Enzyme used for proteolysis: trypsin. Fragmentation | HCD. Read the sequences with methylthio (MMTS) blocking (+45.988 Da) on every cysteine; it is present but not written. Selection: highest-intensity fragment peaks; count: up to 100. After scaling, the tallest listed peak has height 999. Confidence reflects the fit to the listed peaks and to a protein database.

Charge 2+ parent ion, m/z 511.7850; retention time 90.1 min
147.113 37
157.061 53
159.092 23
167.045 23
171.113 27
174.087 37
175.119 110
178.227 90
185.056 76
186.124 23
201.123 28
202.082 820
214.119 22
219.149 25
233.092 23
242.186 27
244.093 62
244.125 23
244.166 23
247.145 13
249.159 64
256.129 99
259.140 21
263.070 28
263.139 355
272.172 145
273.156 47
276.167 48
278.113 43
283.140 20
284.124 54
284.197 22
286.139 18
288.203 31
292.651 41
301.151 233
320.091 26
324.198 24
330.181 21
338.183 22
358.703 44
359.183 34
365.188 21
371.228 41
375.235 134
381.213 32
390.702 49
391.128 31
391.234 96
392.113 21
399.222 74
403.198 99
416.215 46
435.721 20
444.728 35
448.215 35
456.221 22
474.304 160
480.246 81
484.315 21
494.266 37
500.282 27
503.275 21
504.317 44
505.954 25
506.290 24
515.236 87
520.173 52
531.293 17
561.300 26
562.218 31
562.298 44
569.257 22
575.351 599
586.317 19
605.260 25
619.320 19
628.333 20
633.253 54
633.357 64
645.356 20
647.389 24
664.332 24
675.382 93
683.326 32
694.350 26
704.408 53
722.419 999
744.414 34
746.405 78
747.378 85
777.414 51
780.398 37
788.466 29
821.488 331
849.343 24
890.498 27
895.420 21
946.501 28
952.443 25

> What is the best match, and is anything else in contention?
{"SNVFTVVTR": "99%"}

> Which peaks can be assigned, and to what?
722.42 y6; 202.08 b2; 575.35 y5; 821.49 y7; 301.15 b3; 474.30 y4; 375.24 y3; 175.12 y1; 185.06 b2-NH3; 284.12 b3-NH3; 704.41 y6-H2O; 276.17 y2; 273.16 a3; 174.09 a2; 448.22 b4; 201.12 internal TV; 219.15 internal VF-CO; 186.12 internal NV-CO; 214.12 internal NV; 259.14 y2-NH3; 503.28 p-NH3^2; 283.14 b3-H2O; 247.15 internal VF

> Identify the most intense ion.
The peak at m/z 722.419 comes from y6, that is, the last 6 residues (FTVVTR), charge 1+.

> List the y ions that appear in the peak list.
y1, y2, y3, y4, y5, y6 and y7.